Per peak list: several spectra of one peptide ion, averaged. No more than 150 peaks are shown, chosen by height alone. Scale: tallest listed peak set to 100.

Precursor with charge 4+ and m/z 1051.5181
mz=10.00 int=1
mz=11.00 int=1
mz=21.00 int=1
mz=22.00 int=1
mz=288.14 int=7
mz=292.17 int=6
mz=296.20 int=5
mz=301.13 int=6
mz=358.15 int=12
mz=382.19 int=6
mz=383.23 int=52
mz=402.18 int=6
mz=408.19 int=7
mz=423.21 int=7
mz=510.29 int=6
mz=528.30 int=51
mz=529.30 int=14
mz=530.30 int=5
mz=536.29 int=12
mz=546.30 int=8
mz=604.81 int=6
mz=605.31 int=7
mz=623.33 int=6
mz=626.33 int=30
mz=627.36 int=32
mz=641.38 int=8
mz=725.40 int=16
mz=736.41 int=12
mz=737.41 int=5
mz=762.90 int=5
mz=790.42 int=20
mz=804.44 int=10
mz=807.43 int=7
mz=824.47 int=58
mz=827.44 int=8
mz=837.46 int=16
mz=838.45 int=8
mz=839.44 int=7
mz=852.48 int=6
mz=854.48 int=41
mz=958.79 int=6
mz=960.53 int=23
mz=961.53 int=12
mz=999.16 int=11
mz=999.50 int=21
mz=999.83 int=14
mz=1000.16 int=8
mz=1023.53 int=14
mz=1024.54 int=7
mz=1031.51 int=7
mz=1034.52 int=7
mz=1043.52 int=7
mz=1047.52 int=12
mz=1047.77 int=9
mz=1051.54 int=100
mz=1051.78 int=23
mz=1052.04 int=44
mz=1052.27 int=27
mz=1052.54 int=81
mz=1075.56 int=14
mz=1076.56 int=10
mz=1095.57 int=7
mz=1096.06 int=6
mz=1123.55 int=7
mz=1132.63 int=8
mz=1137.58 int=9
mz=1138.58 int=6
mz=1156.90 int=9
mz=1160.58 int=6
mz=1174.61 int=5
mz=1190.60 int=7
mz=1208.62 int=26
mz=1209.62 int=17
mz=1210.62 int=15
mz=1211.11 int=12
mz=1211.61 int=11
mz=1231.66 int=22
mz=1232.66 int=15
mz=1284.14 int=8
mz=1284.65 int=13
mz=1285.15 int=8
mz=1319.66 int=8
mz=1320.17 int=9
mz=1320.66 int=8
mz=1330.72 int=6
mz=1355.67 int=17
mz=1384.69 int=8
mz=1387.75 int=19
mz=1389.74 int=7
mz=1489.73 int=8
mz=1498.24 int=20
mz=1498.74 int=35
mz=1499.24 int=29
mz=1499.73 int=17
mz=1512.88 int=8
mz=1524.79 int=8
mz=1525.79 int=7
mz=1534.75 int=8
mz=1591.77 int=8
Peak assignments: 288.14 -> TW internal, 292.17 -> b2, 301.13 -> WN internal, 358.15 -> PME internal, 382.19 -> PFH internal, 402.18 -> TWN internal, 408.19 -> YML internal, 423.21 -> b3, 510.29 -> y4-H2O, 528.30 -> y4, 529.30 -> y4 13C, 530.30 -> y4 13C2, 536.29 -> b4, 604.81 -> b10++, 605.31 -> b5-H2O, 623.33 -> b5, 641.38 -> y5, 736.41 -> b6, 737.41 -> b6 13C, 762.90 -> y14++, 804.44 -> y6, 827.44 -> y15-H2O++, 837.46 -> b7, 838.45 -> b7 13C, 960.53 -> y8, 961.53 -> y8 13C, 999.16 -> y26+++, 999.50 -> y26+++ 13C, 999.83 -> y26+++ 13C2, 1000.16 -> y26+++ 13C3, 1023.53 -> b8, 1024.54 -> b8 13C, 1031.51 -> y18++, 1043.52 -> b27+++, 1075.56 -> y9, 1076.56 -> y9 13C, 1095.57 -> y19++, 1096.06 -> y19++ 13C, 1137.58 -> b9, 1138.58 -> b9 13C, 1190.60 -> b10-H2O, 1208.62 -> b10, 1209.62 -> b10 13C, 1210.62 -> b10 13C2, 1211.61 -> b10 13C3, 1231.66 -> y11, 1232.66 -> y11 13C, 1284.14 -> y22++, 1284.65 -> y22++ 13C, 1285.15 -> y22++ 13C2, 1319.66 -> y23++, 1320.17 -> y23++ 13C, 1320.66 -> y23++ 13C2, 1330.72 -> y12, 1387.75 -> y13, 1489.73 -> y26-NH3++, 1498.24 -> y26++, 1498.74 -> y26++ 13C, 1499.24 -> y26++ 13C2, 1499.73 -> y26++ 13C3, 1524.79 -> y14, 1525.79 -> y14 13C
Best hit: KYMLSLTWNAPMEAFTEKDQFFHGVGVDGVYLPFHK, probability 99%
Modifications: none; Formula: C198H284N46O52S2; Bonds covered: 22 of 35; Order not shown by the fragments: K1-Y2, P11-E13, F15-E17, D19-F22, G26-V27, G29-V30, P33-K36

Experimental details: This sample is of Escherichia coli origin. Note that fragmentation was by HCD.